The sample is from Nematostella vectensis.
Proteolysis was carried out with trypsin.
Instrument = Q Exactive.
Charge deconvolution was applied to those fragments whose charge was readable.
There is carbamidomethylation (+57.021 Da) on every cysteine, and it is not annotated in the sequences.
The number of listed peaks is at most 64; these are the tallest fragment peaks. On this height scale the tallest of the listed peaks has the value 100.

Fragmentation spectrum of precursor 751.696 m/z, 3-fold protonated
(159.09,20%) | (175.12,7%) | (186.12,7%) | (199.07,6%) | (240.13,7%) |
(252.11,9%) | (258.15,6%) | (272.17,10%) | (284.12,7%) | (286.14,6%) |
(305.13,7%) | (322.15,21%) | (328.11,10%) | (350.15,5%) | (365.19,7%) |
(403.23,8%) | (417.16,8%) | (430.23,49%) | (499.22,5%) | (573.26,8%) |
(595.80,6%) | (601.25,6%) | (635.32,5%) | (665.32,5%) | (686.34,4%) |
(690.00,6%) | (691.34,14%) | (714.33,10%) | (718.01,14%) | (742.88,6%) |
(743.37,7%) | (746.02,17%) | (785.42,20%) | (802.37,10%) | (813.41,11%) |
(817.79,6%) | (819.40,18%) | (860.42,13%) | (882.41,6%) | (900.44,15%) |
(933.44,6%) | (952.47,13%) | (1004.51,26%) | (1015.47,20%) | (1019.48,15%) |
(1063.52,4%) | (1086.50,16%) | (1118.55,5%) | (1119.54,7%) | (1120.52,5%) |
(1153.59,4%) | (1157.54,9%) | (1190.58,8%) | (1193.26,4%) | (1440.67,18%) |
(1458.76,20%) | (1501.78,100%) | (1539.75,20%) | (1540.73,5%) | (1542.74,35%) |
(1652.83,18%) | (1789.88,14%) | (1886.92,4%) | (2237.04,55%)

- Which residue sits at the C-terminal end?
  Lysine (K)

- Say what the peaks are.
  y4	430.23
y6	691.34
y7	819.40
y9	1004.51
y11	1190.58
y11++	595.80
y13	1440.67
y14	1539.75
y15	1652.83
y16	1789.88
y17++	952.47
y17+++	635.32
b2	350.15
b4	601.25
b5	714.33
b6	813.41
b7	900.44
b8	1063.52
b9	1120.52
y2-H2O	258.15
y7-NH3	802.37
y17-NH3	1886.92
b7-H2O	882.41
a2	322.15
a4	573.26
a5	686.34
precursor-NH3+++	746.02
int GK	186.12
int NH	252.11
int PGE	284.12
int NHI	365.19
imm. W	159.09

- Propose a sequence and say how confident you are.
  WYNHIVSYGEGKQNFPGEK
Confidence: secure, 99%